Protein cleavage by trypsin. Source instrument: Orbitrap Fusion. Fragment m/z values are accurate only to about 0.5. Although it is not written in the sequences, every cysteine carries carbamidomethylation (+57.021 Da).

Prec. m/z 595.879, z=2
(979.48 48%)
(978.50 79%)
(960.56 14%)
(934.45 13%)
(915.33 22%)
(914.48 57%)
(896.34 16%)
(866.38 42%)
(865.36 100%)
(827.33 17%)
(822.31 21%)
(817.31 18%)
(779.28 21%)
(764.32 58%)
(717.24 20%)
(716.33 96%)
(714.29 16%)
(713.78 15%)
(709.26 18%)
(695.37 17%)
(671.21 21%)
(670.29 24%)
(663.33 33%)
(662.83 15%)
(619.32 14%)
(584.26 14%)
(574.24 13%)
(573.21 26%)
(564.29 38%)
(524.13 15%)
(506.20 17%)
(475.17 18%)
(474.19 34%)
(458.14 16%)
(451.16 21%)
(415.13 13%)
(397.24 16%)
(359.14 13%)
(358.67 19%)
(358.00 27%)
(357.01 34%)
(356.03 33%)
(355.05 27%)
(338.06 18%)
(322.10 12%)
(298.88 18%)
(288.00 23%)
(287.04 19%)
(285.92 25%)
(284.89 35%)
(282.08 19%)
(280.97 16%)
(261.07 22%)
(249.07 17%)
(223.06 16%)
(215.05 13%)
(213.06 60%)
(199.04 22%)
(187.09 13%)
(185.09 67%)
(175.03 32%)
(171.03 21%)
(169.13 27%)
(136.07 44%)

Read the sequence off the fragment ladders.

Neutral precursor mass: 1189.743 Da, from m/z 595.879 at charge 2+.

y ions, from the C-terminus, starting at water plus a proton (19.018):
y1 175.03: +156.01 = R
y2 338.06: +163.03 = Y
y3 451.16: +113.10 = L/I
y4 564.29: +113.13 = L/I
y5 663.33: +99.04 = V
y6 764.32: +100.99 = T
y7 865.36: +101.04 = T
y8 978.50: +113.14 = L/I
MH+ exceeds the last y ion by 212.25, corresponding to a gap (could be D + P, or L/I + V, in either order)

Partial sequence: {212.25}LTTVLLYR. Any L could be I.

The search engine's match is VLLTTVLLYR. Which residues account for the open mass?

VL weighs 212.152, for the gap of 212.25.
Peptide mass: 1189.743 Da (calculated).

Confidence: near certain
Fragment assignments: 175.03 (y1); 338.06 (y2); 451.16 (y3); 564.29 (y4); 663.33 (y5); 764.32 (y6); 865.36 (y7); 978.50 (y8); 213.06 (b2); 185.09 (a2); 136.07 (imm. Y); 866.38 (y7 13C); 979.48 (y8 13C)